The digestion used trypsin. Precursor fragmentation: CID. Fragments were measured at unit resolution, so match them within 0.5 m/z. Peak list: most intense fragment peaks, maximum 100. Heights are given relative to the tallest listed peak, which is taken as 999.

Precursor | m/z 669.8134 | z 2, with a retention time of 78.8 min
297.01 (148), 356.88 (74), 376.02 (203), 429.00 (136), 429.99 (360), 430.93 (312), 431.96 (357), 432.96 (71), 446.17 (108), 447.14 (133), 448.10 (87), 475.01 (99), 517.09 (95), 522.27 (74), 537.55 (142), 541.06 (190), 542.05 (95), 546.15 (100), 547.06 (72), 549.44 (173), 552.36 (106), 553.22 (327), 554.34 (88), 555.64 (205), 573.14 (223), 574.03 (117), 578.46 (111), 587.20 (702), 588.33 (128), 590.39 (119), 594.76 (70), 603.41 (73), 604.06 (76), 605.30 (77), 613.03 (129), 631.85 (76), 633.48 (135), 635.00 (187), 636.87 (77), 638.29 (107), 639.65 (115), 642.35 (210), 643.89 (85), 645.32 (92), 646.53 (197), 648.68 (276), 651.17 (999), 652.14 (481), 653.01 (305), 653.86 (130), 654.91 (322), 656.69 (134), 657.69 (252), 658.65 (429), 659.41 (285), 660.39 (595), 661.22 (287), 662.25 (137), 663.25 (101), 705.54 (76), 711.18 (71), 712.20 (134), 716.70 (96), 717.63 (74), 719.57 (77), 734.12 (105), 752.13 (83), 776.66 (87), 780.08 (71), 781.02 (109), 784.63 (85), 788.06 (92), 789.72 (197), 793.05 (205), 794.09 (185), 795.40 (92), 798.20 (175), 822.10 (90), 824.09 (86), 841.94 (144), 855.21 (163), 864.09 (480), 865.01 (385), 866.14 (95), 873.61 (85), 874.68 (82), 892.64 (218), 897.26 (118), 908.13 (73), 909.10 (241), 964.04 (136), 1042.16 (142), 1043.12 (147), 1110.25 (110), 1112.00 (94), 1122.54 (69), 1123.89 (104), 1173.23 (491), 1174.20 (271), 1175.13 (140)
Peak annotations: y2 +MF = 297.01, y4 +PF = 541.06, y6 +DH = 793.05, y7 +A = 864.09, y9 +FV = 1110.25, y9++ = 555.64, b3 +LDF = 376.02, b4 +V = 475.01, b5 +A = 546.15, b7 +DH = 798.20, b9 +PF = 1042.16, b10 +M = 1173.23, b10++ = 587.20, y10-H2O++ = 604.06, b7-H2O = 780.08, precursor-H2O++ = 660.39, b10 isotope = 1174.20
Potential peptides:
* LDFVADHPFMF (confidence 0.70)
* IDFVADHPFMF (confidence 0.25)
Leucine and isoleucine cannot be told apart here.
Neutral mass: 1337.612 Da